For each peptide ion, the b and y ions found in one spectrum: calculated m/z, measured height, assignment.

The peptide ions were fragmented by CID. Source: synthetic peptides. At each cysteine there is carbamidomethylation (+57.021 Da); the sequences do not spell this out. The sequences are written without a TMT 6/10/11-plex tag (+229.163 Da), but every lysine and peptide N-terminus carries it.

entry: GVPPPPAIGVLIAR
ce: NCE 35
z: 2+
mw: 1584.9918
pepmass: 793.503
mz: [287.192,359.240,386.260,455.298,483.313,503.824,552.350,600.877,628.414,741.498,812.535,845.508,909.588,1006.641,1103.693,1114.682,1200.746,1299.815,1411.887]
rel: [14,3,49,3,2,22,11,34,4,2,2,1,6,12,14,1,100,2,1]
assignment: ["b1","y3","b2","y9^2+","b3","y10^2+","y11^2+","y12^2+","y6","y7","y8","b7","y9","y10","y11","b10","y12","y13","b13"]

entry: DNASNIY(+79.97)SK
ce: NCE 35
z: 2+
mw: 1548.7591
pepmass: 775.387
mz: [345.197,376.276,459.240,463.308,510.752,530.277,546.270,603.292,617.309,706.337,731.352,819.422,844.436,933.464,1020.496,1087.466,1091.534,1174.498,1205.577]
rel: [71,46,41,24,1,44,3,9,40,71,100,43,39,43,54,16,41,16,68]
assignment: ["b1","y1","b2","y2","y6^2+","b3","y7^2+","y8^2+","b4","y3","b5","y4","b6","y5","y6","b7","y7","b8","y8"]

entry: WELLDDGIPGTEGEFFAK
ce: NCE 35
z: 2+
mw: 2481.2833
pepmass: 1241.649
mz: [376.276,416.250,447.313,545.292,594.381,658.376,741.450,771.460,870.492,886.487,927.514,1001.514,1056.556,1058.536,1157.604,1171.620,1214.625,1268.672,1311.678,1325.694,1424.762,1426.742,1481.784,1555.784,1596.811,1711.838,1741.848,1824.922,1888.917,1938.006]
rel: [2,3,2,12,4,12,7,10,1,31,12,56,4,37,3,55,2,1,100,1,3,1,42,3,15,6,2,3,1,2]
assignment: ["y1","b1","y2","b2","y3","b3","y4","b4","y5","b5","y6","b6","y7","b7","y8","b8","y9","b9","y10","b10","y11","b11","y12","b12","y13","y14","b14","y15","b15","y16"]

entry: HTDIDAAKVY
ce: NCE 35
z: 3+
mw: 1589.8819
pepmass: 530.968
mz: [281.150,348.698,406.211,441.730,477.248,638.407,655.877,696.388,705.411,709.445]
rel: [25,17,50,92,83,33,100,8,17,17]
assignment: ["y2","b4^2+","b5^2+","b6^2+","b7^2+","y3","b8^2+","b4","b9^2+","y4"]

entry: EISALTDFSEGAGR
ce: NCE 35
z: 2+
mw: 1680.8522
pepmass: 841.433
mz: [359.213,360.199,472.297,489.242,559.329,576.274,630.366,723.342,743.450,844.498,939.417,959.525,1052.501,1106.593,1123.538,1193.625,1210.570,1322.668,1323.654,1379.689,1450.726,1507.748]
rel: [21,19,16,2,15,4,21,100,23,3,16,77,15,8,12,5,31,9,23,2,2,3]
assignment: ["b1","y4","b2","y5","b3","y6","b4","y7","b5","b6","y9","b7","y10","b8","y11","b9","y12","b10","y13","b11","b12","b13"]

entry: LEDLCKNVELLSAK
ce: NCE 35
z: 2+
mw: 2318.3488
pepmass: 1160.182
mz: [343.254,376.276,447.313,472.297,534.345,587.324,647.429,666.373,700.408,715.908,730.466,760.513,780.429,810.481,836.971,860.439,867.023,889.556,893.513,924.537,937.029,972.547,988.624,1102.667,1217.696,1331.739,1430.808,1459.925,1559.850,1619.955,1672.934,1733.040,1786.018,1848.067,1873.051,1944.088,1977.109]
rel: [2,15,8,6,35,44,19,3,10,4,3,27,12,4,8,6,100,24,21,31,12,3,20,15,12,17,13,8,40,14,30,45,45,12,18,13,6]
assignment: ["b1","y1","y2","b2","y3","b3","y4","b7^2+","b4","b8^2+","y9^2+","y5","b9^2+","y10^2+","b10^2+","b5","y11^2+","y6","b11^2+","y12^2+","b12^2+","b13^2+","y7","y8","b6","b7","b8","y9","b9","y10","b10","y11","b11","y12","b12","b13","y13"]